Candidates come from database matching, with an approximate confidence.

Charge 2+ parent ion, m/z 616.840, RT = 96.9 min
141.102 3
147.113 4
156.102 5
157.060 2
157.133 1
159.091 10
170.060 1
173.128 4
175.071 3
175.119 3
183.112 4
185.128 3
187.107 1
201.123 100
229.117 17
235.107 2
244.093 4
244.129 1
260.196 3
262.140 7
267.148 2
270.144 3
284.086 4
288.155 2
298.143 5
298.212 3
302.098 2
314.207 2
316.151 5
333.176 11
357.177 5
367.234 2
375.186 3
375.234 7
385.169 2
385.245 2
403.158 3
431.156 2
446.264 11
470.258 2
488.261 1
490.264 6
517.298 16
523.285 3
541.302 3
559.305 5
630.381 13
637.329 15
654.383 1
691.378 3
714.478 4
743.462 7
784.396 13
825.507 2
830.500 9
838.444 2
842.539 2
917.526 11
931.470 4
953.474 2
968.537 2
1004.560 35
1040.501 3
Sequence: DISSSLIALADK
P(correct): 99%
Could also be: n/a
Calculated mass: 1231.6660 Da
Explained intensity: 66%
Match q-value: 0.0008
Protein match: Metastasis-associated protein MTA1 (Mta1, Q62599)
Observed mass: 1231.665 Da
Stretches of unproven order: D1-I2
Ion assignments: {"147.113": "y_1", "262.140": "y_2", "333.176": "y_3", "446.264": "y_4", "517.298": "y_5", "630.381": "y_6", "743.462": "y_7", "830.500": "y_8", "917.526": "y_9", "1004.560": "y_10", "229.117": "b_2", "316.151": "b_3", "244.129": "y_2-18", "298.143": "b_3-18", "385.169": "b_4-18", "201.123": "a_2", "288.155": "a_3", "157.060": "int. SS-18", "157.133": "int. IA-28", "175.071": "int. SS", "185.128": "int. IA", "298.212": "int. LIA", "314.207": "int. SLI", "375.186": "int. ISSS", "385.245": "int. SLIA"}

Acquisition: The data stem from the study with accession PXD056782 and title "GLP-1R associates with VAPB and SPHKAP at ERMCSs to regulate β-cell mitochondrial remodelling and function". The biological source of the sample is Rattus norvegicus. The peptides come from proteins digested with trypsin. MS/MS on Q Exactive, fragmentation by HCD.